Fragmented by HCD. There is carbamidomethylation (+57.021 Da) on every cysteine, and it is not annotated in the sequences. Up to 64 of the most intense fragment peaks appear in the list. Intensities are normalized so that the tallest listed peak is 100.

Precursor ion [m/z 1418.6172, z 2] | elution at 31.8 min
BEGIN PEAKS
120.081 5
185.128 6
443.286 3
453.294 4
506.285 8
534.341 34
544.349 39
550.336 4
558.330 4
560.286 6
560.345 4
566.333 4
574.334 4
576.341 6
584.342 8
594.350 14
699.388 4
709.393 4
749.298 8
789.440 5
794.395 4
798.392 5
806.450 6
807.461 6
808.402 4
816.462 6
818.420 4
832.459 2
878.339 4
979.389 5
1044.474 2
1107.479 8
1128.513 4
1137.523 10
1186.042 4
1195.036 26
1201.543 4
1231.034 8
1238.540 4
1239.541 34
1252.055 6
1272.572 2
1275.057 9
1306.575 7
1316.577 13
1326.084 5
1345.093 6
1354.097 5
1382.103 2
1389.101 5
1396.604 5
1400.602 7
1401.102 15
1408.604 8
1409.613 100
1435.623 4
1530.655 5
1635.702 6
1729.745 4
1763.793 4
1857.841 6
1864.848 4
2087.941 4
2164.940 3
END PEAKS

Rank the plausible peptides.
EGTAPSENGETKAEEAQKTESVDNEGE
Assignment confidence: 0.99

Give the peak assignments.
749.298  y7
878.339  y8
979.389  y9
1107.479  y10
1306.575  y12
1435.623  y13
1635.702  y15
1763.793  y16
1864.848  y17
2164.940  y20
1239.541  y23++
1275.057  y24++
1354.097  y26++
1201.543  b12
1272.572  b13
1530.655  b15
1729.745  b17
1857.841  b18
2087.941  b20
1044.474  b20++
1137.523  b22++
1195.036  b23++
1252.055  b24++
1316.577  b25++
1345.093  b26++
1231.034  y23-NH3++
1128.513  b22-H2O++
1186.042  b23-H2O++
1409.613  precursor-H2O++